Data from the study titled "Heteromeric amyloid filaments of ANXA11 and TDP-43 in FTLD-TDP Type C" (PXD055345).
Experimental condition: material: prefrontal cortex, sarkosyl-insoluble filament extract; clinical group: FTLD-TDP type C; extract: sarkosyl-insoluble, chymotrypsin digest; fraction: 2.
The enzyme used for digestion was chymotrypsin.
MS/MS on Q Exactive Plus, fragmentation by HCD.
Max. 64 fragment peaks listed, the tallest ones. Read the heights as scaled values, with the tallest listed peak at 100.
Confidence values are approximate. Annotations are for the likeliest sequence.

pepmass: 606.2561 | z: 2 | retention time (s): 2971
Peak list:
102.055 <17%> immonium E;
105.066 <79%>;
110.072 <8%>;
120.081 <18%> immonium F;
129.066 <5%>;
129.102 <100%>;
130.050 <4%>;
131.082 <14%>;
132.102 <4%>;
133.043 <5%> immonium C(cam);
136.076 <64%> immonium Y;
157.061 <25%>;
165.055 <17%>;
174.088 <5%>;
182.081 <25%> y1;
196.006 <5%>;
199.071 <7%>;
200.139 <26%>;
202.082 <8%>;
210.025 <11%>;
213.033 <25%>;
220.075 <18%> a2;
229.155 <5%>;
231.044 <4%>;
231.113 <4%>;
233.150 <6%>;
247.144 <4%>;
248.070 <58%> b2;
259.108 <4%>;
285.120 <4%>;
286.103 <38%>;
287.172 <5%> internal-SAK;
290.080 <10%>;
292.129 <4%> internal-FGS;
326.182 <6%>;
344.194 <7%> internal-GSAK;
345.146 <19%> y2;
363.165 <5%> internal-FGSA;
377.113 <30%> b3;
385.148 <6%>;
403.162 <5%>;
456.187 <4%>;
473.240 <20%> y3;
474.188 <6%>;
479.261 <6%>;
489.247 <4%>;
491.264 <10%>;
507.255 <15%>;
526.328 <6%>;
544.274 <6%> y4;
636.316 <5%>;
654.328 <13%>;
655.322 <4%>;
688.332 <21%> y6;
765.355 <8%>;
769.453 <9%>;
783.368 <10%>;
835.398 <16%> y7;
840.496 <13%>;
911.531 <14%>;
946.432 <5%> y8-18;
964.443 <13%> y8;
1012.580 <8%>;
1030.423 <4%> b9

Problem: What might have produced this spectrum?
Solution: SC[Carbamidomethyl]EFGSAKYY
Confidence: 0.99

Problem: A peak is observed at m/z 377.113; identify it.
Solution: The annotation at m/z 377.113 is b3, which stands for the first 3 residues (SCE), charge 1+.